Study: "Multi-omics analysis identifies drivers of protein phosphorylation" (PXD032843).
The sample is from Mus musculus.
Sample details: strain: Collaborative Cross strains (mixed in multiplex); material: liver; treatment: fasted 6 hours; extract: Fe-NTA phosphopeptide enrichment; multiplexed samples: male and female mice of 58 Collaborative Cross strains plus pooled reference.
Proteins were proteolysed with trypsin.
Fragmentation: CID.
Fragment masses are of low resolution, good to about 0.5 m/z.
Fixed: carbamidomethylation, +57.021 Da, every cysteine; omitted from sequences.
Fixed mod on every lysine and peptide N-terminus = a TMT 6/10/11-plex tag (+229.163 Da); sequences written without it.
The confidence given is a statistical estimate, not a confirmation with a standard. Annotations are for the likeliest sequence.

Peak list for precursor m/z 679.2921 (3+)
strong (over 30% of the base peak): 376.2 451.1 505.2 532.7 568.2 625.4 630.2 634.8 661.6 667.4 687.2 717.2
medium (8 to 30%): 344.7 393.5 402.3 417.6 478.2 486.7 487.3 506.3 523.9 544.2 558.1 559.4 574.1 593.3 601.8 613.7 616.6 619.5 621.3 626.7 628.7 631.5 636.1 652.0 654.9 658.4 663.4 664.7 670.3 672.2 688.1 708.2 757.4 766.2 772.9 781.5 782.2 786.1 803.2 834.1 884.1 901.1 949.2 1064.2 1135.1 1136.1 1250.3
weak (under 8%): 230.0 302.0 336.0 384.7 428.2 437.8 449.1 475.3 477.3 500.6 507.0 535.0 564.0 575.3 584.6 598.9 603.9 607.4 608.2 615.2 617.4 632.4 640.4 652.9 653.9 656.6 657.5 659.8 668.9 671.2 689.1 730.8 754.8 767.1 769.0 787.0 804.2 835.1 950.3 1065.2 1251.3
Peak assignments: 376.2 = y1+, 393.5 = y4++, 437.8 = y6-H3PO4++, 451.1 = y5++, 475.3 = b6++, 486.7 = y6++, 505.2 = y2+, 506.3 = y2+ isotope, 532.7 = b7++, 544.2 = y7++, 558.1 = b3+, 568.2 = b8++, 574.1 = y3-H3PO4+, 575.3 = y3-H3PO4+ isotope, 601.8 = y8++, 616.6 = b9-H2O++, 625.4 = b9++, 670.3 = b4-NH3+, 671.2 = b4-NH3+ isotope, 672.2 = y3+, 687.2 = b4+, 717.2 = b11-H3PO4++, 766.2 = b11++ or y11-H2O++, 786.1 = y4+, 787.0 = y4+ isotope, 803.2 = y5-H3PO4+, 804.2 = y5-H3PO4+ isotope, 834.1 = b5+, 835.1 = b5+ isotope, 901.1 = y5+, 949.2 = b6+, 950.3 = b6+ isotope, 1064.2 = b7+, 1065.2 = b7+ isotope, 1250.3 = b9+
Candidate: EQAEM(+15.99)DDADNS(+79.97)EK (99%)
Modified residues: oxidation on M5 and phosphorylation on S11
Chemical formula: C72[13C]8H129N18[15N]2O37PS
Calculated mass: 2034.8495 Da
Mass error: +2.4 ppm
Bonds covered: 10 of 12
Stretches of unproven order: E1-A3